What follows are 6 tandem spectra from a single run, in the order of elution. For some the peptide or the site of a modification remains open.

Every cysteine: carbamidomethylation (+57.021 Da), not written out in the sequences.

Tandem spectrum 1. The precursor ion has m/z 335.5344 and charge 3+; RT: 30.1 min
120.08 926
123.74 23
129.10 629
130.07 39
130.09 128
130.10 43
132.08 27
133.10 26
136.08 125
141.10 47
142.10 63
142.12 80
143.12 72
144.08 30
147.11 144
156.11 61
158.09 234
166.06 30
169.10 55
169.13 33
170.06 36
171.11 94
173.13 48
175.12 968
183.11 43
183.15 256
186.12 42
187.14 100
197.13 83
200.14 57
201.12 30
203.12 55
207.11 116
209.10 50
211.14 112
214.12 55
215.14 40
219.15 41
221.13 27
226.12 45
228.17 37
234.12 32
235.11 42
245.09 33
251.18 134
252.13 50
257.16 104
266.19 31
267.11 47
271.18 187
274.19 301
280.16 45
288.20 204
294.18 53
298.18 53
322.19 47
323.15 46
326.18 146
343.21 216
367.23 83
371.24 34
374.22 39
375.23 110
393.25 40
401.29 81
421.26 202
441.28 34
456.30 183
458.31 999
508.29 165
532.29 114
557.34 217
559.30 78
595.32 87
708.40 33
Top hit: AKPLSSFVR
Reliability: 0.95
Elemental formula: C46H77N13O12
Organism: Proteus mirabilis
Stretches of unproven order: A1-K2
Identified fragments: 120.08 is imm(F); 158.09 is y1-NH3; 175.12 is y1; 183.11 is b2-NH3; 197.13 is b4-NH3++; 200.14 is b2; 257.16 is y2-NH3; 274.19 is y2; 280.16 is b3-NH3; 298.18 is PLS internal; 393.25 is b4-NH3; 421.26 is y3; 508.29 is y4; 595.32 is y5; 708.40 is y6

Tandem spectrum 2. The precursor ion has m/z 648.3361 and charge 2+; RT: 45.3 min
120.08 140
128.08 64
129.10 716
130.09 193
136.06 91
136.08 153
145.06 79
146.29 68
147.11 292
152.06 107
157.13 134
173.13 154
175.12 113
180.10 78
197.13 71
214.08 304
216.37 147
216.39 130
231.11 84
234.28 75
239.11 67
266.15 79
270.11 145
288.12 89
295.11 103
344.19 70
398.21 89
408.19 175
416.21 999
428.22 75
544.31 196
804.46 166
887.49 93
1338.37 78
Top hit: GSSLM[Oxidation]FLKPGDK
Reliability: 0.90
Elemental formula: C57H94N14O18S
Organism: Proteus mirabilis
Stretches of unproven order: G1-S2, S3-M5, F6-L7, P9-D11
Identified fragments: 120.08 is imm(F); 129.10 is y1-H2O; 130.09 is y1-NH3; 145.06 is b2; 147.11 is y1; 214.08 is b3-H2O; 270.11 is PGD internal; 295.11 is M[Oxidation]F internal; 398.21 is y4-H2O; 408.19 is LM[Oxidation]F internal; 416.21 is y4; 428.22 is b5-CH4SO; 544.31 is y5; 804.46 is y7; 887.49 is y8-CH4SO

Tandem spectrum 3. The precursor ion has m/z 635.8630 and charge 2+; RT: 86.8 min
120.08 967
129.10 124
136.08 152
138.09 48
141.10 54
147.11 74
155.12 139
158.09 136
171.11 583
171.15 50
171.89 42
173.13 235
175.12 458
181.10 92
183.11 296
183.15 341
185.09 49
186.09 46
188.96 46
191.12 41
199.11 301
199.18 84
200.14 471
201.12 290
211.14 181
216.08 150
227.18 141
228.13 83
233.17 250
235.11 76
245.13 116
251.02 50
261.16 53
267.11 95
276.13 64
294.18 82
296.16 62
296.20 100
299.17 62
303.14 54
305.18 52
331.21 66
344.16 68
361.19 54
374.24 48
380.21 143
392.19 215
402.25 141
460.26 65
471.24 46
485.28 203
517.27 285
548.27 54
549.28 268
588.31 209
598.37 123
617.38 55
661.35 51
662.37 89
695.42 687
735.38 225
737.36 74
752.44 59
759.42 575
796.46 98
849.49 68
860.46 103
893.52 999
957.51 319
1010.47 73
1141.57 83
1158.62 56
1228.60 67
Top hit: ISLPTPIM[Oxidation]AGVR
Reliability: 0.99
Elemental formula: C56H99N15O16S
Organism: Proteus mirabilis
Stretches of unproven order: I1-S2, G10-V11
Identified fragments: 158.09 is y1-NH3; 173.13 is a2; 175.12 is y1; 183.11 is b2-H2O; 201.12 is b2; 228.13 is AGV internal; 296.16 is PTP internal; 296.20 is b3-H2O; 331.21 is y3; 380.21 is y7++; 402.25 is y4; 485.28 is y5-CH4SO; 549.28 is y5; 598.37 is y6-CH4SO; 662.37 is y6; 695.42 is y7-CH4SO; 759.42 is y7; 796.46 is y8-CH4SO; 860.46 is y8; 893.52 is y9-CH4SO; 957.51 is y9

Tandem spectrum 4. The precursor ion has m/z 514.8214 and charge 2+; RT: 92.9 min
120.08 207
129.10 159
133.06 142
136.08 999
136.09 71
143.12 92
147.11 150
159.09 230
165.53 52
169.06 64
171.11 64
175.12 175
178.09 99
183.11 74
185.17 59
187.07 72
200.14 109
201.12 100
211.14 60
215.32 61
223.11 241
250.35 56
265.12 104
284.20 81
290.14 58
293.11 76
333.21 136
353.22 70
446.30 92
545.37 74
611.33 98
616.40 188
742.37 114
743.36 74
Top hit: EGLIAVISVK
Reliability: 0.99
Elemental formula: C47H85N11O14
Organism: Proteus mirabilis
Stretches of unproven order: E1-G2, S8-V9
Identified fragments: 129.10 is y1-H2O; 147.11 is y1; 169.06 is b2-H2O; 187.07 is b2; 333.21 is y3; 446.30 is y4; 545.37 is y5; 616.40 is y6

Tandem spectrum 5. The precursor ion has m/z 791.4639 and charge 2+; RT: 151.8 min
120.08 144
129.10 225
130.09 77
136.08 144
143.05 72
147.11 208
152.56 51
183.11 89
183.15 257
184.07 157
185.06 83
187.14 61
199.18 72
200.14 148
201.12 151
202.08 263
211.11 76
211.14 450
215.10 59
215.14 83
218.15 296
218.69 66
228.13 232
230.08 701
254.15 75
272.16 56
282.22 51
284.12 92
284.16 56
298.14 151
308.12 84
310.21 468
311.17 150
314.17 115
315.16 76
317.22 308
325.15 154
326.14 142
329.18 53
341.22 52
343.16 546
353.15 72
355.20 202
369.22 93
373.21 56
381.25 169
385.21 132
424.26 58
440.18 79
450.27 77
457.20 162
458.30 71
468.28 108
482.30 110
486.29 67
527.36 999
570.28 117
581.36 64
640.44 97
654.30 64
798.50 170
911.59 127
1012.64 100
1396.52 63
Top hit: NDLNLTLSALPIVAK
Reliability: 0.99
Elemental formula: C71H124N18O22
Organism: Proteus mirabilis
Stretches of unproven order: N1-D2, S8-A9, P11-I12
Identified fragments: 129.10 is y1-H2O; 130.09 is y1-NH3; 147.11 is y1; 183.15 is LP-CO internal; 187.14 is LT-CO internal; 200.14 is y2-H2O; 201.12 is y2-NH3; 202.08 is a2; 211.14 is LP internal; 215.14 is LT internal; 218.15 is y2; 228.13 is LN internal; 230.08 is b2; 254.15 is LSA-H2O internal; 272.16 is LSA internal; 310.21 is PIV internal; 311.17 is NLT-H2O internal; 315.16 is a3; 317.22 is y3; 325.15 is b3-H2O; 326.14 is b3-NH3; 329.18 is NLT internal; 341.22 is LNL internal; 343.16 is b3; 369.22 is SALP internal; 373.21 is TLSA internal; 381.25 is PIVA internal; 440.18 is b4-NH3; 457.20 is b4; 527.36 is y5; 570.28 is b5; 640.44 is y6; 654.30 is b6-NH3; 798.50 is y8; 911.59 is y9; 1012.64 is y10

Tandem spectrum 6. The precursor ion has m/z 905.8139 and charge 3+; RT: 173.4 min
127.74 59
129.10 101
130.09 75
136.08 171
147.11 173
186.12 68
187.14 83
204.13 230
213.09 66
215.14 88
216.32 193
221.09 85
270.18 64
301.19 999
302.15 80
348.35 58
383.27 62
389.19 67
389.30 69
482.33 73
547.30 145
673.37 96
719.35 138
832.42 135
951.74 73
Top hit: IGMVTGLAWTEVGGDLLTIETASVPGK
Reliability: 0.60
Next best: something unlisted (confidence 0.40)
Identified fragments: 129.10 is y1-H2O; 130.09 is y1-NH3; 147.11 is y1; 186.12 is y2-H2O; 187.14 is LT-CO internal; 204.13 is y2; 215.14 is LT internal; 301.19 is y3; 302.15 is b3; 389.19 is GMVT internal

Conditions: The study covers Candida albicans and Proteus mirabilis HI4320. Conditions of this sample: strain: HI4320; medium: KBM cell culture medium; treatment: none (unconditioned medium); time: 5 h. Protease for the digest: trypsin. Instrument for these spectra: Q Exactive HF.